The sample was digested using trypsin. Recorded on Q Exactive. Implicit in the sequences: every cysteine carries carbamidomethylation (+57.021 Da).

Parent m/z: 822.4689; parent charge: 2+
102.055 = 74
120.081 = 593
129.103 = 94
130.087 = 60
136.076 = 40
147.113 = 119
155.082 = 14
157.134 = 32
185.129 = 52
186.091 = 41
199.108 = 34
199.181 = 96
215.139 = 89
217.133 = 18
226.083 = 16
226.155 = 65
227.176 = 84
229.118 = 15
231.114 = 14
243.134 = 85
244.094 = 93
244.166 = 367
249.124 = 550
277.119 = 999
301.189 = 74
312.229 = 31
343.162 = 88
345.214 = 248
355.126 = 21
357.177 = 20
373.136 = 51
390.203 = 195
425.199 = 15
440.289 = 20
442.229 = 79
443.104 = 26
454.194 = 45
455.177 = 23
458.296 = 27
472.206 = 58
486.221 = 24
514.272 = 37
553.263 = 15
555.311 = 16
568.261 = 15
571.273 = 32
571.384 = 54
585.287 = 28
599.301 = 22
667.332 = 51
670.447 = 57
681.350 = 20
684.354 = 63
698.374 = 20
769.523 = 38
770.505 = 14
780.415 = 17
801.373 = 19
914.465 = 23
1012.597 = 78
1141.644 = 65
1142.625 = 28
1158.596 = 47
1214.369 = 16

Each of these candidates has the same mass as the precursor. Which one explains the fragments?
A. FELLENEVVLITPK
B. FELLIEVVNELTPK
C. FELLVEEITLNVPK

A (FELLENEVVLITPK). Compare the matched b and y ions: 11 for A, 7 for B and 5 for C.

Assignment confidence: near certain, 99%
Peak annotations: 147.113 y1 | 244.166 y2 | 345.214 y3 | 458.296 y4 | 571.384 y5 | 670.447 y6 | 769.523 y7 | 1012.597 y9 | 1141.644 y10 | 277.119 b2 | 390.203 b3 | 129.103 y1-H2O | 130.087 y1-NH3 | 226.155 y2-H2O | 440.289 y4-H2O | 249.124 a2 | 199.108 int(TP) | 199.181 int(LL-CO) | 215.139 int(IT) | 226.083 int(EN-H2O) | 227.176 int(LL) | 229.118 int(EV) | 243.134 int(EL) | 244.094 int(EN) | 312.229 int(VVL) | 343.162 int(NEV) | 355.126 int(ENE-H2O) | 357.177 int(LEN) | 373.136 int(ENE) | 442.229 int(NEVV) | 472.206 int(ENEV) | 486.221 int(LENE) | 102.055 immonium E | 120.081 immonium F